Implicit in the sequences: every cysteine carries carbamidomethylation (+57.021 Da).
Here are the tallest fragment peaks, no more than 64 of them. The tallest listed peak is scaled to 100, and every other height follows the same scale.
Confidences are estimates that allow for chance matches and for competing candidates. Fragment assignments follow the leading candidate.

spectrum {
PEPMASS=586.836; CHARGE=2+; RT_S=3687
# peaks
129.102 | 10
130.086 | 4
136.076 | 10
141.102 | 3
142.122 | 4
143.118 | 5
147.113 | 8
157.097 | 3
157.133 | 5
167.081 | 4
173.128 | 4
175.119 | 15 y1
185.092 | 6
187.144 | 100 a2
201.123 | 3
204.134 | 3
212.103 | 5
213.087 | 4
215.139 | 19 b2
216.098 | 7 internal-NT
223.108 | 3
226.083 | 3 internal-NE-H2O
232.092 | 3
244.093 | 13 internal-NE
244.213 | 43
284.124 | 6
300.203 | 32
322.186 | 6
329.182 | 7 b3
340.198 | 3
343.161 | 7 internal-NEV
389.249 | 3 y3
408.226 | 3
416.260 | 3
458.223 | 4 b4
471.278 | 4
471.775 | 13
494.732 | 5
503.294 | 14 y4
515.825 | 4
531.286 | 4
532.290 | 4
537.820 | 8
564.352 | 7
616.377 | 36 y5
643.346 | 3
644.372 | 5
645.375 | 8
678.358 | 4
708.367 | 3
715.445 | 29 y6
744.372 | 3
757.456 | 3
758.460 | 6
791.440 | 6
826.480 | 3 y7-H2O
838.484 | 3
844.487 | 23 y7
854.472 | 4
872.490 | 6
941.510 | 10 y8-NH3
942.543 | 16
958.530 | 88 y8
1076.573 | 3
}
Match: TINEVINTLR
Conf.: 0.99
Other candidates: none
Elemental formula: C50H89N15O17; Calculated monoisotopic mass: 1171.6561 Da; Bonds covered: 7 of 9; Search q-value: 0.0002; From protein: Coatomer subunit beta (EHI_027720, A0A8U0WPC9); Protein positions: 342-351; Protein's organism: Entamoeba histolytica; Residues the ladder does not order: T1-I2, T8-L9
Probably co-isolated: ASAPSLLDQIR, charge 2, m/z 585.83; its peaks: y3 416.260, y4 531.286, y5 644.372, y6 757.456

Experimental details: Sample source (organism): Entamoeba histolytica HM-1:IMSS. Sample details: strain: HM-1:IMSS; material: trophozoites; genotype: empty vector (pEhEx-HA mock); treatment: DSP crosslinking; medium: BIS medium; extract: anti-HA co-immunoprecipitation eluate. The proteins underwent trypsin digestion. These spectra were measured on Orbitrap Fusion Lumos.